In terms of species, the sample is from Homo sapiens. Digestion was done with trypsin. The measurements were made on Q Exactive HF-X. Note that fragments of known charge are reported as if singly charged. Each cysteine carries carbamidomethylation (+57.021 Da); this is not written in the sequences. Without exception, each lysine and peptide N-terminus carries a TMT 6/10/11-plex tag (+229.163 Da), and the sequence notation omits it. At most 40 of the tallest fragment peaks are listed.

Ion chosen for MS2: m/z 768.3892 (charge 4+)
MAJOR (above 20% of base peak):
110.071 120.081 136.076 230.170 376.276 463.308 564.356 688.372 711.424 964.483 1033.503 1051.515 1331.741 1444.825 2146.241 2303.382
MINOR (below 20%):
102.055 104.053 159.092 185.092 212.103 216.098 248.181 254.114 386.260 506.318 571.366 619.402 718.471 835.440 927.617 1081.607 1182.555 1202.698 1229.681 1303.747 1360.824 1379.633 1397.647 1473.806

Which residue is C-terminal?
Lysine (K).

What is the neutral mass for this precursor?
3069.528 Da, found by subtracting 1.00728 from the m/z and multiplying the difference by 4.

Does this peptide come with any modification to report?
Nope.

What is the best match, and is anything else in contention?
TIEDFESMNTYLQTSPSSVFTSK (confidence 0.99)

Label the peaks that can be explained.
immonium E 102.055
immonium M 104.053
immonium F 120.081
immonium Y 136.076
internal SP 185.092
internal NT 216.098
tag ion 230.170
y1 376.276
y2 463.308
y3 564.356
b4 688.372
y4 711.424
b5 835.440
b6 964.483
b7-H2O 1033.503
b7 1051.515
y8 1081.607
b8 1182.555
b10-H2O 1379.633
b10 1397.647

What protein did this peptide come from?
Arylamine N-acetyltransferase 1 (NAT1, P18440), residues 198 to 220.

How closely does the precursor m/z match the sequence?
Theoretical m/z = 768.3887, thus error = +0.6 ppm.